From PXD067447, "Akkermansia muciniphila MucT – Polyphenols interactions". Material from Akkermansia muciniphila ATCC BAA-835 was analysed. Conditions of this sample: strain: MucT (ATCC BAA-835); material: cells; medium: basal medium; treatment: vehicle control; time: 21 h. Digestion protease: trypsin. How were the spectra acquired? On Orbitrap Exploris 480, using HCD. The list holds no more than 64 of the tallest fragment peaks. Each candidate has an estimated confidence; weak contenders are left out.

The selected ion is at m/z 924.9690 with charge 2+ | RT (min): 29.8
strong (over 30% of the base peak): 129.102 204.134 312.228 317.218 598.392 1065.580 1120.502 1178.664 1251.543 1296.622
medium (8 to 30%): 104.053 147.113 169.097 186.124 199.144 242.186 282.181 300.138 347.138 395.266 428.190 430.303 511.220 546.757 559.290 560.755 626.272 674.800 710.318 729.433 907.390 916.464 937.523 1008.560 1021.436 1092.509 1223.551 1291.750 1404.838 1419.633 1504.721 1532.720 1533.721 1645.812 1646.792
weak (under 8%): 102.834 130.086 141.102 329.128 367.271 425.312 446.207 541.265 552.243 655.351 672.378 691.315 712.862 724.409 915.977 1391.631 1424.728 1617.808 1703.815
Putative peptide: ANSFRDSENVMPALLGK
Est. probability: 0.99
Also possible: nothing close
Modified residues: none
Monoisotopic mass: 1847.9200 Da
Precursor error: +1.9 ppm
Matched intensity: 64%
From protein: Sulfatase (Amuc_0121, B2ULS2)
Protein positions: 408-424
Protein's organism: Akkermansia muciniphila
Residues whose order the peaks leave open: A1-D6, S7-E8
Peak identities: imm M at 104.053; y1-H2O at 129.102; y1-NH3 at 130.086; int PA-CO at 141.102; y1 at 147.113; int PA at 169.097; y2-H2O at 186.124; y2 at 204.134; int PAL at 282.181; int MPA at 300.138; y3 at 317.218; int PALL at 395.266; y4 at 430.303; b9^2 at 511.220; b10-NH3^2 at 552.243; b10^2 at 560.755; y6 at 598.392; b11^2 at 626.272; b12^2 at 674.800; b6 at 691.315; b13^2 at 710.318; y7 at 729.433; b8 at 907.390; b9 at 1021.436; a10 at 1092.509; b10 at 1120.502; a11 at 1223.551; b11 at 1251.543; a13 at 1391.631; b13 at 1419.633; a14 at 1504.721; b14 at 1532.720; b14 iso1 at 1533.721; a15 at 1617.808; b15 at 1645.812
Likely interfering peptide: MNTVLIIGAGGVGHVVANK, 2+, precursor 925.52. Ions: b3 at 347.138; b4 at 446.207; b5 at 559.290; b6 at 672.378; y7 at 724.409; y10 at 937.523; y11 at 1008.560; y12 at 1065.580; y13 at 1178.664; y14 at 1291.750; y15 at 1404.838